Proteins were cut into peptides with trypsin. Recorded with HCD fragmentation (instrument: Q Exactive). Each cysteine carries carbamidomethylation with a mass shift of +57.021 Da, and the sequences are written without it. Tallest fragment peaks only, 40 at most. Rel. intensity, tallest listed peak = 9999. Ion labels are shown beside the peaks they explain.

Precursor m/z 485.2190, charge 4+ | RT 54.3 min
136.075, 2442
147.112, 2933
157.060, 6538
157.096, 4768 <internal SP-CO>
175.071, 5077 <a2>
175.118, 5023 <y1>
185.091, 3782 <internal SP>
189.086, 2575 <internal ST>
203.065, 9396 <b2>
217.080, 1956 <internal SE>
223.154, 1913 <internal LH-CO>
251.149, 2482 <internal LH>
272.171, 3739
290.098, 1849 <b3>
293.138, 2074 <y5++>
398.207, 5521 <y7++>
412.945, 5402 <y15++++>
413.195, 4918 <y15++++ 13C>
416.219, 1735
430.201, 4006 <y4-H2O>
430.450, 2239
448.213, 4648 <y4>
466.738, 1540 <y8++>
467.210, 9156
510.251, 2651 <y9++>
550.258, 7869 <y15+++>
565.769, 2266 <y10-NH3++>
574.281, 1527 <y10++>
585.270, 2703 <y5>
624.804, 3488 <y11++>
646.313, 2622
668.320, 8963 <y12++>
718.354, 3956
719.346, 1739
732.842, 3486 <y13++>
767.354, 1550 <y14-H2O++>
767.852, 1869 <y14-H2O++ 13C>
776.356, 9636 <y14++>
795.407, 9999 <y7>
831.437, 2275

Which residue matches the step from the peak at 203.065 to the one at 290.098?
The match is serine (S): gap 87.033, residue mass 87.032.

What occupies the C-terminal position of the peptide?
R, arginine.

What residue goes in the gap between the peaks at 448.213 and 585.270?
Gap 137.057: histidine (H), residue mass 137.059.

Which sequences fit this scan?
SDSPSESTQSHPLHGTDR [confident, 99%]